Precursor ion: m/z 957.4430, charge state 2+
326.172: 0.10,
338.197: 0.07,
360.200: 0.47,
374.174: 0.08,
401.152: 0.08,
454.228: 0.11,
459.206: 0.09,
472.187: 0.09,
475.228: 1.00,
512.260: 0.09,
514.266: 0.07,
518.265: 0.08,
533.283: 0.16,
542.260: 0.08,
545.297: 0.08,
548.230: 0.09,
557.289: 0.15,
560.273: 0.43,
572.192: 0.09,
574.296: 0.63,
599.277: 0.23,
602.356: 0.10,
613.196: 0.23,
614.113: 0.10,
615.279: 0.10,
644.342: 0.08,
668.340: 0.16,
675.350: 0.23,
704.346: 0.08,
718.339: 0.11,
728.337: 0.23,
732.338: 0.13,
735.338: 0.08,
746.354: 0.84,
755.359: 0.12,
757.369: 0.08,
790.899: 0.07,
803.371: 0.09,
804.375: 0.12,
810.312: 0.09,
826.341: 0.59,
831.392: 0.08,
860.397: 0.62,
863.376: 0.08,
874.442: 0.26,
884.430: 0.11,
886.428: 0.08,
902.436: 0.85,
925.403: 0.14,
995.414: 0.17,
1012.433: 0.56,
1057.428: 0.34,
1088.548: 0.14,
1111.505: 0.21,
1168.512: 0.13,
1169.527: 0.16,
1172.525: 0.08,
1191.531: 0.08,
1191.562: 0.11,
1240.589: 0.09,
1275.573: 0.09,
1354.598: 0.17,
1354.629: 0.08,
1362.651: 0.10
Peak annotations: 475.228 [y4], 902.436 [b8], 746.354 [b6], 574.296 [y5], 826.341 [y7], 1012.433 [y9], 360.200 [y3], 560.273 [b5], 728.337 [b6-H2O], 675.350 [y6], 1111.505 [y10], 995.414 [y9-NH3], 1354.598 [y12], 668.340 [internal PDLWGV], 1088.548 [b10], 925.403 [y8], 1168.512 [y11], 884.430 [b8-H2O], 326.172 [internal PDL], 803.371 [b7], 542.260 [b5-H2O], 831.392 [y15-H2O++]
Top hit: FSPDLWGVSVC(triox)TVDGQR [strong, 90%]
PTMs: trioxidation on C11
Formula: C82H124N22O29S
Theoretical neutral mass: 1912.8625 Da
Precursor error: +4.7 ppm
Matched intensity: 59%
Bond coverage: 10 of 16
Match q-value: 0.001
From protein: Glutaminase kidney isoform, mitochondrial (GLS, O94925)
Species: Homo sapiens
Measured neutral mass: 1912.871 Da

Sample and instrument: Species of origin: Homo sapiens. The peptides come from proteins digested with trypsin. The peptides were measured on timsTOF Pro.